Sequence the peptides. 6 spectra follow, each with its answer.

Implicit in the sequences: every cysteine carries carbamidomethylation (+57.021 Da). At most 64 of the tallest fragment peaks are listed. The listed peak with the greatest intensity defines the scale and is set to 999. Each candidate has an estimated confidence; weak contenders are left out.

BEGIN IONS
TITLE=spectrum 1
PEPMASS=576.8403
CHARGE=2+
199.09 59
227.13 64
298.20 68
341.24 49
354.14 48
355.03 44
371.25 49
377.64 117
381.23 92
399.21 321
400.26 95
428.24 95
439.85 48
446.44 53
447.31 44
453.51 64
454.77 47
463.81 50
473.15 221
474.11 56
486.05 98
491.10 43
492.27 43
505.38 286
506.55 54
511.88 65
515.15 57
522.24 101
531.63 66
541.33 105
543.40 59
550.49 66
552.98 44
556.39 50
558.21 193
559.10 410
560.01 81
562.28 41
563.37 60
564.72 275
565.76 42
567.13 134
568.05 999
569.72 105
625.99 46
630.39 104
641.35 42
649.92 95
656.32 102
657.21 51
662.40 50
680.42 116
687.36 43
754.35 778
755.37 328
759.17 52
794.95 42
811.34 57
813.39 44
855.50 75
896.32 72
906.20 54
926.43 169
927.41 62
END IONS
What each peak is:
- y5, 473.15
- y8, 754.35
- y8++, 377.64
- y9, 855.50
- y9++, 428.24
- y10, 926.43
- b2, 227.13
- b3, 298.20
- b4, 399.21
- b7, 680.42
- b4-H2O, 381.23
- b7-H2O, 662.40
- a2, 199.09
- a4, 371.25
- prec-H2O++, 568.05
- b4 13C, 400.26
- y5 13C, 474.11
- y8 13C, 755.37
- y10 13C, 927.41
Peptide candidates:
1. LLATPALPGSGR	0.99
Backbone bonds with an ion: 4 of 11
From protein: Uncharacterized protein (CHLRE_16g650700v5, A0A2K3CST5)

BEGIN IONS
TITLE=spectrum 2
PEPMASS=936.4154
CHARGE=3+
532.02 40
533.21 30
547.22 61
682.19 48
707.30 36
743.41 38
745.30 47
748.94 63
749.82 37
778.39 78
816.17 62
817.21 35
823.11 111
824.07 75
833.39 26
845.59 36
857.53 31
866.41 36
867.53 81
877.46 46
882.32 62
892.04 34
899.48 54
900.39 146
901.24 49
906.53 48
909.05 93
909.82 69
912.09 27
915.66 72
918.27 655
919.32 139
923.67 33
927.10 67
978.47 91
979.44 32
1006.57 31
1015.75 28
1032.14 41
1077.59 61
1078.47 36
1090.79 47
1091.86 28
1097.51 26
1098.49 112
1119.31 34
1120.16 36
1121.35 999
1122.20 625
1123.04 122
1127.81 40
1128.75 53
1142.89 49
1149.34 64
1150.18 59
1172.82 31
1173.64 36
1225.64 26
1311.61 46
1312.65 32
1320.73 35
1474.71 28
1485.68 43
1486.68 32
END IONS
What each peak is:
- y6, 707.30
- y7, 778.39
- y8, 877.46
- y9, 978.47
- y10, 1077.59
- y12, 1311.61
- y13, 1474.71
- y18++, 1032.14
- b6, 745.30
- b12++, 748.94
- y9 13C, 979.44
- y10 13C, 1078.47
- y12 13C, 1312.65
Peptide candidates:
1. RNDDEDAKEEMYSFVTVAEDQSTK	0.90
Backbone bonds with an ion: 8 of 23

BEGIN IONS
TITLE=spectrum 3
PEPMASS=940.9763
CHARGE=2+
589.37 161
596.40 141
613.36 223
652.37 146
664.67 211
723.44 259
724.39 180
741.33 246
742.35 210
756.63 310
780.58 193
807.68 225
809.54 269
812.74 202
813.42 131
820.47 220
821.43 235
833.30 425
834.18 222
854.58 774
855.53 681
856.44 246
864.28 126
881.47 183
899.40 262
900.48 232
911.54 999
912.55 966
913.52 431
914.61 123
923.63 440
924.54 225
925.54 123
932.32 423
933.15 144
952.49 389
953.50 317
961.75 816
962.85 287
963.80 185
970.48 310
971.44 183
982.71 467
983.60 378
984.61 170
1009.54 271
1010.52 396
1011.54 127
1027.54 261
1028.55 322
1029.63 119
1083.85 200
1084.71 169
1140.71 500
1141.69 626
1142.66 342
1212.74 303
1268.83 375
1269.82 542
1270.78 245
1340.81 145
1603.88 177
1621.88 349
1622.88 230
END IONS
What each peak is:
- y7, 589.37
- y10, 854.58
- y11, 911.54
- y12, 982.71
- y13, 1083.85
- y14, 1140.71
- y16, 1268.83
- y21++, 812.74
- b8, 613.36
- b10, 741.33
- b12, 899.40
- b13, 970.48
- b14, 1027.54
- b9-H2O, 652.37
- b10-H2O, 723.44
- b11-H2O, 780.58
- b12-H2O, 881.47
- b13-H2O, 952.49
- b14-H2O, 1009.54
- prec-H2O++, 932.32
- b13 13C, 971.44
- y13 13C, 1084.71
Peptide candidates:
1. AADLGGGAGAGTAGPPASAAVGGK	0.90
Backbone bonds with an ion: 8 of 23
From protein: Uncharacterized protein (CHLRE_16g692400v5, A0A2K3CSH9)

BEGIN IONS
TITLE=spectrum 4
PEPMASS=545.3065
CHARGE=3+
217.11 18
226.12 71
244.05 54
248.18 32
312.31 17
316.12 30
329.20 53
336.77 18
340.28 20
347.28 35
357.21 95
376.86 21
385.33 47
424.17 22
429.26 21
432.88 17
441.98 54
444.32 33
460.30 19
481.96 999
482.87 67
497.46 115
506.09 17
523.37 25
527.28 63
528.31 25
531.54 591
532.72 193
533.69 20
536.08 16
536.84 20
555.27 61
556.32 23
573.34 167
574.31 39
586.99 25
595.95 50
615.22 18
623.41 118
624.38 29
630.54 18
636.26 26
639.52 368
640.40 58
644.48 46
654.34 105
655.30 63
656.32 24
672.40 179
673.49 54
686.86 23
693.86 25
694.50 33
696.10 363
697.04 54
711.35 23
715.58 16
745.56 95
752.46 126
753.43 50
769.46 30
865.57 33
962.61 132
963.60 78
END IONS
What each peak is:
- y2, 248.18
- y3, 347.28
- y5, 623.41
- y6, 752.46
- y7, 865.57
- y8, 962.61
- y8++, 481.96
- y9++, 531.54
- y10++, 595.95
- y11++, 639.52
- y12++, 696.10
- y13++, 745.56
- b4, 357.21
- b5, 444.32
- b6, 573.34
- b7, 672.40
- b8, 769.46
- b8++, 385.33
- b3-H2O, 226.12
- b6-H2O, 555.27
- b7-H2O, 654.34
- b10-H2O++, 497.46
- b6-H2O 13C, 556.32
- b6 13C, 574.31
- y5 13C, 624.38
- b7 13C, 673.49
- y6 13C, 753.43
- y8 13C, 963.60
Peptide candidates:
1. GSVISEVPLEYLVTK	0.99
Backbone bonds with an ion: 11 of 14

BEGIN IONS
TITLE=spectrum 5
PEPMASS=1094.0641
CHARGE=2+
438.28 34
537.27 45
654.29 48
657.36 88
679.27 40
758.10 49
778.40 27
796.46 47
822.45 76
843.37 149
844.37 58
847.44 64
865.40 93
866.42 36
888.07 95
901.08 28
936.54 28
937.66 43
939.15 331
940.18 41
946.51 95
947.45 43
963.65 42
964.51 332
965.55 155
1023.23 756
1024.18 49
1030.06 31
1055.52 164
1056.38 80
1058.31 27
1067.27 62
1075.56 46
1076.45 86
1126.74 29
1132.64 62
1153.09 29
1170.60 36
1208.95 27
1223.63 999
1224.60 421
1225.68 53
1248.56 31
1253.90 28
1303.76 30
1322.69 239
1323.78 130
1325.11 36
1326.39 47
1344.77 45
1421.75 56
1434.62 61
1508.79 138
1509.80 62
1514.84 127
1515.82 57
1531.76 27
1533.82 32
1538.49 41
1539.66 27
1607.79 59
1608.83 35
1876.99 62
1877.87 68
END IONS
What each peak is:
- y8, 843.37
- y10, 1055.52
- y12, 1223.63
- y13, 1322.69
- y14, 1421.75
- y15, 1508.79
- y16, 1607.79
- y19, 1876.99
- y19++, 939.15
- y21++, 1023.23
- b8, 679.27
- b10, 865.40
- b11, 964.51
- b13, 1132.64
- b15, 1344.77
- b10-H2O, 847.44
- b11-H2O, 946.51
- a11, 936.54
- y8 13C, 844.37
- b10 13C, 866.42
- b11-H2O 13C, 947.45
- b11 13C, 965.55
- y10 13C, 1056.38
- y12 13C, 1224.60
- y13 13C, 1323.78
- y15 13C, 1509.80
- y16 13C, 1608.83
- y19 13C, 1877.87
Peptide candidates:
1. AAPAPGDVSVVPAPDGPGVTAWR	0.99
Backbone bonds with an ion: 9 of 22
From protein: Large ribosomal subunit protein uL3m (CHLRE_01g022250v5, A0A2K3E681)

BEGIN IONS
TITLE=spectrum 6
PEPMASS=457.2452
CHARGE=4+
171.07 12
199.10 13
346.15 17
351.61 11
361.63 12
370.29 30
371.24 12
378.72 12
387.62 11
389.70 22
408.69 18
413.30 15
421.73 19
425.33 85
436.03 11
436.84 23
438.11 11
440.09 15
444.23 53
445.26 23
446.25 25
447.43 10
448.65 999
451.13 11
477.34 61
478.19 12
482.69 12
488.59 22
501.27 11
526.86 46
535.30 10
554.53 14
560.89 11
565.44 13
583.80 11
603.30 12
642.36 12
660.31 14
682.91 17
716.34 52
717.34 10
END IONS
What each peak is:
- b8++, 477.34
- b9++, 526.86
- b10+++, 389.70
Peptide candidates:
1. KAHLM[+15.9949]EVQVNGGTVAQK	0.90
Backbone bonds with an ion: 3 of 16

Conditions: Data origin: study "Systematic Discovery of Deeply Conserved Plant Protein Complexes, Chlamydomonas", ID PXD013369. Sample from Chlamydomonas reinhardtii. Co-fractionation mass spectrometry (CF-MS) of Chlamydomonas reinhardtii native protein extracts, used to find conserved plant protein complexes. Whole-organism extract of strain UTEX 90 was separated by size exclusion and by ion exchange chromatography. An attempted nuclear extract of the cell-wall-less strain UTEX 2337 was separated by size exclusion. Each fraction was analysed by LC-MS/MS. The protease used was trypsin. Low-resolution MS/MS; allow 0.5 m/z on fragment masses.